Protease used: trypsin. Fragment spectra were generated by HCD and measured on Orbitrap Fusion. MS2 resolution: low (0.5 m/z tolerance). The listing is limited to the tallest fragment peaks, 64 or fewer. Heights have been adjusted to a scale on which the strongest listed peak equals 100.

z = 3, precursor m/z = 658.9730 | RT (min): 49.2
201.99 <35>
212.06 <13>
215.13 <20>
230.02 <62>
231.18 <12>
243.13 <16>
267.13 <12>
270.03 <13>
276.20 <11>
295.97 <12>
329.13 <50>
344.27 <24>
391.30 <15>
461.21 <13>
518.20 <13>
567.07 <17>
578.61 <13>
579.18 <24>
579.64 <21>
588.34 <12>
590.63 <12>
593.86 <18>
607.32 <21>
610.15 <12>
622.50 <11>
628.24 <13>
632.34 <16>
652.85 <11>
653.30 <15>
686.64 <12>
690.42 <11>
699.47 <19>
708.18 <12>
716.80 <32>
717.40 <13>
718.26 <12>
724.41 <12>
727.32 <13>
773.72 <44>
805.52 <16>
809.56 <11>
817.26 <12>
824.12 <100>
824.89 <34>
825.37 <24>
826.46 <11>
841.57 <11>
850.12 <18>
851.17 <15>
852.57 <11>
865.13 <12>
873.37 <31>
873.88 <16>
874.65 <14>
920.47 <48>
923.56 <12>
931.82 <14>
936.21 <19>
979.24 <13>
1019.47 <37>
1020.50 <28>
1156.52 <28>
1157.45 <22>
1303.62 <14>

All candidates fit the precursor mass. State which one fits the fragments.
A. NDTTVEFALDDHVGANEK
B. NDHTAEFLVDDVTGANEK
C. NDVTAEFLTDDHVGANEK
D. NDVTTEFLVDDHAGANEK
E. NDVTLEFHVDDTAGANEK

E, namely NDVTLEFHVDDTAGANEK. Matches (b and y ions) = 7 for A, 9 for B, 10 for C, 13 for D and 17 for E.

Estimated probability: 99%
Identified fragments: a2 (201.99), b2-H2O (212.06), b2 (230.02), y2 (276.20), b3 (329.13), y4 (461.21), y5 (518.20), prec-H2O 3+ (653.30), y7 (690.42), y13 2+ (716.80), y14 2+ (773.72), y15 2+ (824.12), b16-H2O 2+ (841.57), y16 2+ (873.37), y9 (920.47), y10 (1019.47), y10 M+1 (1020.50), y11 (1156.52), y11 M+1 (1157.45), y12 (1303.62)